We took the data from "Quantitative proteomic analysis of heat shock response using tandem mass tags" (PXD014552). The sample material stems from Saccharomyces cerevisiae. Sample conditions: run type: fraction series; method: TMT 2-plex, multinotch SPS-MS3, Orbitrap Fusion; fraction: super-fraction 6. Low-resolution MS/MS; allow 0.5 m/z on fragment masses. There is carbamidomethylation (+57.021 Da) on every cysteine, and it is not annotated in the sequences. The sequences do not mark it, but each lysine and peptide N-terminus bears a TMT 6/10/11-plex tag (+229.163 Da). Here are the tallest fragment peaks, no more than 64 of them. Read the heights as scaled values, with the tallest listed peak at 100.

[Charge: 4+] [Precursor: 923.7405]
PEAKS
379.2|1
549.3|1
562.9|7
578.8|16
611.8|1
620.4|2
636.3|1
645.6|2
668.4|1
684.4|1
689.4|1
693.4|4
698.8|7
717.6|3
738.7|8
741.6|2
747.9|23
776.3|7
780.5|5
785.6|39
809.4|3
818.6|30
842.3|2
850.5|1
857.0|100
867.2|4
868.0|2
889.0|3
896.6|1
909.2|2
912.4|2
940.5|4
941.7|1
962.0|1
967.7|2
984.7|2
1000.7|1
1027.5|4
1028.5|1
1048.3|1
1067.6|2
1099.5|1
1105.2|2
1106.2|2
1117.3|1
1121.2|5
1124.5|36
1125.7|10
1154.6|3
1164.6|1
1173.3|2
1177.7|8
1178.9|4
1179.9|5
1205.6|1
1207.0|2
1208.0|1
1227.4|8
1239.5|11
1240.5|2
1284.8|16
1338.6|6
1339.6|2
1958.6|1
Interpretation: LATPEKYKDVTCFIVDPSCSGSGIFGR, probability 0.99
Modified residues: only the fixed ones; Intensity explained: 79%; Bonds covered: 12 of 26; Protein's organism: Saccharomyces cerevisiae; Observed mass: 3690.933 Da; Residues the ladder does not order: L1-E5, K6-D9, V10-F13, G21-S22, G23-G26
Fragment annotation: 549.3 -> y5, 693.4 -> y7 +GS, 780.5 -> y8 +S, 940.5 -> y9 +C, 1027.5 -> y10 +S, 1124.5 -> y11 +P, 562.9 -> y11²⁺, 1239.5 -> y12 +D, 1338.6 -> y13 +V, 741.6 -> b5, 578.8 -> b9³⁺, 1121.2 -> b13²⁺, 747.9 -> b13³⁺, 1177.7 -> b14²⁺ +I, 785.6 -> b14³⁺, 1227.4 -> b15²⁺ +V, 818.6 -> b15³⁺, 1284.8 -> b16²⁺ +D, 857.0 -> b16³⁺, 1173.3 -> b26³⁺, 1028.5 -> y10 isotope, 1125.7 -> y11 isotope, 1240.5 -> y12 isotope, 1339.6 -> y13 isotope